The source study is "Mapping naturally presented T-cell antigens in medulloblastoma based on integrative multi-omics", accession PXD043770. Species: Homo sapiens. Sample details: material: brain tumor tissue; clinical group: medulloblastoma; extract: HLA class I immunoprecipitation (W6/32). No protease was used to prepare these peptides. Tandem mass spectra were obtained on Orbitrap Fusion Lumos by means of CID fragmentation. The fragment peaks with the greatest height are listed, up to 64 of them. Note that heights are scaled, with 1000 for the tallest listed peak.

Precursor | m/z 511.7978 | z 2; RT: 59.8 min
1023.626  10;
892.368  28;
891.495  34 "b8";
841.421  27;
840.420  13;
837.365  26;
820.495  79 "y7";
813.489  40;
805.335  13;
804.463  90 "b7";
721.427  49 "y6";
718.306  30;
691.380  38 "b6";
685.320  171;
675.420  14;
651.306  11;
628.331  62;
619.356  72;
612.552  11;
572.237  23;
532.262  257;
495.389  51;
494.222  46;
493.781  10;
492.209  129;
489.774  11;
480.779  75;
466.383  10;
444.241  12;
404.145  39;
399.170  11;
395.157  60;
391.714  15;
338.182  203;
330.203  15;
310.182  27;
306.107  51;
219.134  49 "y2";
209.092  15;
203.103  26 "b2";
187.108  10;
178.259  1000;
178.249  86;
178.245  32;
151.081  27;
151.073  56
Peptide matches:
1. TTVNKFLSL (90%)
Modified residues: none | Calculated monoisotopic mass: 1021.5808 Da | Mass error: +0.2 ppm | Matched intensity: 12% | Backbone bonds with an ion: 5 of 8 | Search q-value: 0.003 | Source protein: U3 small nucleolar RNA-associated protein NOL7 (NOL7, Q9UMY1) | Position in protein: 206-214 | Order taken from the database: N4-F6